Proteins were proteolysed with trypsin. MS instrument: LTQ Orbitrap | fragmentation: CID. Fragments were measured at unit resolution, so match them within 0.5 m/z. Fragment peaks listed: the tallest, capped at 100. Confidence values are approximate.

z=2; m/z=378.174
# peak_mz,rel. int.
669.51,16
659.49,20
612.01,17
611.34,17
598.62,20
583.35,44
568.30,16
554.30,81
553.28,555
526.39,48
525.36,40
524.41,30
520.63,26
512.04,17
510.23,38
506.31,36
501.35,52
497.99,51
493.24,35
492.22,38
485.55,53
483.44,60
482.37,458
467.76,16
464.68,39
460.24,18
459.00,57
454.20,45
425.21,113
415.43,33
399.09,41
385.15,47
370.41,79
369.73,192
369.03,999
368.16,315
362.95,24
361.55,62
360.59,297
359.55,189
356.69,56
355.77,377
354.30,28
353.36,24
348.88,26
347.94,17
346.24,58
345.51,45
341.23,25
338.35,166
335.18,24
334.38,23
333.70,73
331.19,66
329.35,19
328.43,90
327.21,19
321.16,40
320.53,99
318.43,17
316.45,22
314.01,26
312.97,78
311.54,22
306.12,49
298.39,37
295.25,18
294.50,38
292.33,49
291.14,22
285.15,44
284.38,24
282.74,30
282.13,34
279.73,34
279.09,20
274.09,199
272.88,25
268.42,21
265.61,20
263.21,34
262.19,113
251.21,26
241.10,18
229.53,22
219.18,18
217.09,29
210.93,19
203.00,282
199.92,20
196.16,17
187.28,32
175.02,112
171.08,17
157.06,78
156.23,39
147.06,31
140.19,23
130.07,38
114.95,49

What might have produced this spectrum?
SDAGSYR
How sure: high

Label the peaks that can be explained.
  175.02 y(1) or a(2)
  203.00 b(2)
  274.09 b(3)
  331.19 b(4)
  338.35 y(2)
  369.03 p-H2O^2
  425.21 y(3)
  482.37 y(4)
  483.44 y(4) M+1
  553.28 y(5)
  554.30 y(5) M+1

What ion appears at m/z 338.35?
m/z 338.35 is due to y(2), that is, the last 2 residues (YR), charge 1+.

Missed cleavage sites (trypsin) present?
Count: 0.

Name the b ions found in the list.
b2, b3 and b4.